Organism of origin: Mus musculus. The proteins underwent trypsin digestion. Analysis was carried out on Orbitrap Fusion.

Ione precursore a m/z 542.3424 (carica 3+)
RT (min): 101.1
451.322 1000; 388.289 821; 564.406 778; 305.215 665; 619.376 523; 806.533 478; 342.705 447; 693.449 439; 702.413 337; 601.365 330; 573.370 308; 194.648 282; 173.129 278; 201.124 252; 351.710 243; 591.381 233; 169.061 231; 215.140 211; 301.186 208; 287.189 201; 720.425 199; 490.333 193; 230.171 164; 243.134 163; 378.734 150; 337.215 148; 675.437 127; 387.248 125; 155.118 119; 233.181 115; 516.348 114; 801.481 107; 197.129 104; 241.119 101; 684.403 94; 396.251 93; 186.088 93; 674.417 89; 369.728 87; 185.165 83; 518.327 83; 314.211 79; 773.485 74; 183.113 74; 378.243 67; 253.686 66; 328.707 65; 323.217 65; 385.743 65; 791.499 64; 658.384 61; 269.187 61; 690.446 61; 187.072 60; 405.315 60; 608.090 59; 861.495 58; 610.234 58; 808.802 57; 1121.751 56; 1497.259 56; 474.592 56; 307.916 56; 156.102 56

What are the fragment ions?
y(1) at 451.322, y(2) at 564.406, y(3) at 693.449, y(4) at 806.533, b(2) at 187.072, b(3) at 619.376, b(4) at 720.425, y(3)-H2O at 675.437, b(2)-H2O at 169.061, b(3)-H2O at 601.365, b(3)-H2O++ at 301.186, b(4)-H2O at 702.413, b(4)-H2O++ at 351.710, b(5)-H2O at 801.481, a(3) at 591.381, internal-TV-CO at 173.129, internal-TV-H2O at 183.113, internal-TV at 201.124, internal-IE-CO at 215.140, internal-IE at 243.134, internal-TVI at 314.211, internal-GK(+304.21) at 490.333, internal-GK(+304.21)TV at 690.446, whole tag at 305.215

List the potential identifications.
EGK(+304.21)TVIELK(+304.21)
Posterior probability: 99%

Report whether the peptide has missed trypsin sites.
Cleavage was missed after K3, for a total of 1.

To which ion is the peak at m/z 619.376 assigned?
At m/z 619.376 the ion is b(3), which denotes the first 3 residues (EGK), charge 1+.